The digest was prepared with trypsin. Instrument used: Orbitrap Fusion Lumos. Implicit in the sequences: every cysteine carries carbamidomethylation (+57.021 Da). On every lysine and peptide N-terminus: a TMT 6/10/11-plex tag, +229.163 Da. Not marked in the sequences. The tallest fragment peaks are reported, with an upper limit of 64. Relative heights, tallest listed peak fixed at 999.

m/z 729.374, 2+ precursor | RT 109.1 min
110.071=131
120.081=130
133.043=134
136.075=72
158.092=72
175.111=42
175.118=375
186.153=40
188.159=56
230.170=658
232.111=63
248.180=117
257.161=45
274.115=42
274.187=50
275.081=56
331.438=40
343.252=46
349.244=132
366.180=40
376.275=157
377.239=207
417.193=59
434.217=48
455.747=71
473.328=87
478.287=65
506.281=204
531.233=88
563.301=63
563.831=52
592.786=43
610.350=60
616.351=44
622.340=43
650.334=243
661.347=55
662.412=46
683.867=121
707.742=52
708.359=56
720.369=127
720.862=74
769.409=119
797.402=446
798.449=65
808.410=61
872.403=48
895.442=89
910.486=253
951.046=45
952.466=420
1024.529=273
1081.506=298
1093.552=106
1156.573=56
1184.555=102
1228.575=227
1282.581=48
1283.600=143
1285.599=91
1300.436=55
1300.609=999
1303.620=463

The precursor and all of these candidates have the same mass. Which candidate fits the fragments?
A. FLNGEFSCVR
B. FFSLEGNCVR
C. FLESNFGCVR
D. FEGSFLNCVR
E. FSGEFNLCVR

D: FEGSFLNCVR. Matched b and y ions stand at 7 for A, 8 for B, 7 for C, 16 for D and 11 for E.

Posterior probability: 99%
Identified fragments: y1 175.118, y2 274.187, y3 434.217, y5 661.347, y6 808.410, y7 895.442, y8 952.466, y9 1081.506, b1 377.239, b2 506.281, b3 563.301, b4 650.334, b5 797.402, b6 910.486, b7 1024.529, b8 1184.555, y1-NH3 158.092, y2-NH3 257.161, y3-NH3 417.193, y4-NH3 531.233, a1 349.244, a2 478.287, a4 622.340, a5 769.409, p-H2O++ 720.369, p-NH3++ 720.862, NC internal 275.081, Imm-F 120.081, Imm-C(cam) 133.043, tag ion 230.170